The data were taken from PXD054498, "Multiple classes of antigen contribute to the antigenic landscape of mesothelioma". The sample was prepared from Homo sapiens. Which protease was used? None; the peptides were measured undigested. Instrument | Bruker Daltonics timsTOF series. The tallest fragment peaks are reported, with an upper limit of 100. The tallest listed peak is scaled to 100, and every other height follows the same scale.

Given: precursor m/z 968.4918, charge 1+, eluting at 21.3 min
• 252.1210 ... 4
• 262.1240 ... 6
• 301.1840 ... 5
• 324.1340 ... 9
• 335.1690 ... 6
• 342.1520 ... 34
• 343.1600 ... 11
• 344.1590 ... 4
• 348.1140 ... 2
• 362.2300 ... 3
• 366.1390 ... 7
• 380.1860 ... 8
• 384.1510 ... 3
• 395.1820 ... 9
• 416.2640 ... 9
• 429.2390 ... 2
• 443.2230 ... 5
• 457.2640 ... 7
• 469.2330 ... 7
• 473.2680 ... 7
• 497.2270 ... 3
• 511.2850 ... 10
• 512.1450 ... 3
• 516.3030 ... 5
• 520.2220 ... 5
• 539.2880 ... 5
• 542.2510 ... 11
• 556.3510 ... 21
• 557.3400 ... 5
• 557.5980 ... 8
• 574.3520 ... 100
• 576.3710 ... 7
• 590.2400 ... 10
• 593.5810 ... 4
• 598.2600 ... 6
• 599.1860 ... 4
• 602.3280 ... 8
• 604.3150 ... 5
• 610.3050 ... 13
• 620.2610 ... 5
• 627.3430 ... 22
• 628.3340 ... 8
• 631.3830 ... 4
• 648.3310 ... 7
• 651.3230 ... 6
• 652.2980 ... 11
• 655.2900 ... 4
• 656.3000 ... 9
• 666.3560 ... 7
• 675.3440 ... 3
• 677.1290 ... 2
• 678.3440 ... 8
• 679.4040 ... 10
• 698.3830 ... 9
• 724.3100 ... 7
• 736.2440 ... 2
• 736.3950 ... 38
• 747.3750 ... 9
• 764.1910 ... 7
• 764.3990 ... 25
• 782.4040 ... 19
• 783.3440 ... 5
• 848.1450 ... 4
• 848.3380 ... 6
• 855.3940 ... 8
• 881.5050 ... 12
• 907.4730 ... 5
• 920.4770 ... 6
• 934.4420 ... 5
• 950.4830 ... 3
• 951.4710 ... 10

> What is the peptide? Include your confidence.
{"ILSGNAAHW": 0.99}

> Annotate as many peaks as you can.
a8 at 736.3950 | y2 at 342.1520 | b8 at 764.3990 | b7 at 627.3430 | b7-NH3 at 610.3050 | y2 isotope at 343.1600 | precursor-NH3 at 951.4710 | y3-H2O at 395.1820 | b8-NH3 at 747.3750 | y8 at 855.3940 | y7-H2O at 724.3100 | y5 at 598.2600 | b6-NH3 at 539.2880 | y6 at 655.2900 | y2 2nd isotope at 344.1590 | precursor-H2O at 950.4830

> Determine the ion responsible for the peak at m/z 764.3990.
The peak at m/z 764.3990 comes from b8, that is, the first 8 residues (ILSGNAAH), charge 1+.

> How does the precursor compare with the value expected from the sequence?
Taking 968.4948 as the calculated m/z, the error equals -3.1 ppm.

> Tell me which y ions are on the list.
y2, y5, y6 and y8.

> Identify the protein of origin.
Complement receptor type 1 (CR1, P17927), residues 596 to 604.